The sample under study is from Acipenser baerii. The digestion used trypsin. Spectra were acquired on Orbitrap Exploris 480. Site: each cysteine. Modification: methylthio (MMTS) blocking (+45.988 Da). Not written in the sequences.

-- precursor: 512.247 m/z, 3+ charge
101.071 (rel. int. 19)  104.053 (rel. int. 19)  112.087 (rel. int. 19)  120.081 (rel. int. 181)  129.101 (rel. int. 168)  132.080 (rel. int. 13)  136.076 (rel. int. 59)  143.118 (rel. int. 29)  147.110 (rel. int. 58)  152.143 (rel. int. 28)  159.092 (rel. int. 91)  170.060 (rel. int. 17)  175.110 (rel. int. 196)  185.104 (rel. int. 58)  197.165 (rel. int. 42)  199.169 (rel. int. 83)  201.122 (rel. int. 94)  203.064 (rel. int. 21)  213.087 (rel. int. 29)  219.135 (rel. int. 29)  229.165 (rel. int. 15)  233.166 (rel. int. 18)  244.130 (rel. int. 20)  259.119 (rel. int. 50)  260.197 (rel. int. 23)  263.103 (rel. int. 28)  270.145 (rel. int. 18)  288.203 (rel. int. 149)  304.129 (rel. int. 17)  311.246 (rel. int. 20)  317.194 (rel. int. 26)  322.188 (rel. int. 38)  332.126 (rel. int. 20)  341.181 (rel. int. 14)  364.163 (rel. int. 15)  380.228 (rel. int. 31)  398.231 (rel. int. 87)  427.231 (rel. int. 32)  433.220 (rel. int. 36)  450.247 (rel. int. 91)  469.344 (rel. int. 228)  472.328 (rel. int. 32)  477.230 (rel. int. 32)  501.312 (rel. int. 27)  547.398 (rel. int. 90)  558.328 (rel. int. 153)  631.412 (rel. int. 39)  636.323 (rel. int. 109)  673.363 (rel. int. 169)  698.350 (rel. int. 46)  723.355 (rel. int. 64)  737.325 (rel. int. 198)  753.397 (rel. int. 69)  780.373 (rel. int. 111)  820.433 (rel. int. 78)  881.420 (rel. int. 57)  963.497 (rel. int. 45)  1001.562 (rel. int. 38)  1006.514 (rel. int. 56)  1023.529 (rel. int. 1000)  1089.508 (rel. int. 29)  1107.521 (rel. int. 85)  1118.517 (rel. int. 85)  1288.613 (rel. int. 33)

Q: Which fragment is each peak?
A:
101.071	Imm-Q
112.087	Imm-R-NH3
120.081	Imm-F
159.092	Imm-W
322.188	y2
433.220	y3-NH3
450.247	y3
636.323	y4
723.355	y5
780.373	y6
881.420	y7
1089.508	y9-H2O
1107.521	y9

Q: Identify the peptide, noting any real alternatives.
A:
1) SPDKPETGSWQFR - very high

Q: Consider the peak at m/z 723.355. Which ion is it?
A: m/z 723.355 represents y5, namely the last 5 residues (SWQFR), charge 1+.

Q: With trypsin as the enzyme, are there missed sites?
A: No.

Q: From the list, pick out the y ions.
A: y2, y3, y4, y5, y6, y7 and y9.

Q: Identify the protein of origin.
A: Carcinoembryonic antigen-related cell adhesion molecule 5-like (Ceacam2, A0AAD8CHY8, Acipenser oxyrinchus), residues 44 to 56.